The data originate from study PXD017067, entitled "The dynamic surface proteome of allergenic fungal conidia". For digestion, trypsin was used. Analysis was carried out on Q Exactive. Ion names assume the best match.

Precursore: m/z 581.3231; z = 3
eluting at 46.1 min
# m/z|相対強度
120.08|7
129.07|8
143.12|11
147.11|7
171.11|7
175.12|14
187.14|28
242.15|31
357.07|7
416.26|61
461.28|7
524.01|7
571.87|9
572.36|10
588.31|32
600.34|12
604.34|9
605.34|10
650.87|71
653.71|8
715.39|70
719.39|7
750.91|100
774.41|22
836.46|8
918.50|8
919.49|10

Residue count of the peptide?
18 amino acid residues.

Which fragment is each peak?
175.12 y1 | 416.26 y4 | 588.31 y6 | 774.41 y8 | 600.34 y12^2 | 650.87 y13^2 | 715.39 y14^2 | 750.91 y15^2 | 129.07 b2 | 242.15 b3 | 143.12 int GL-CO | 171.11 int GL

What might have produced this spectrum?
AGLAETGRVLSVGDGIAR
Confidence: 99%
Also possible: none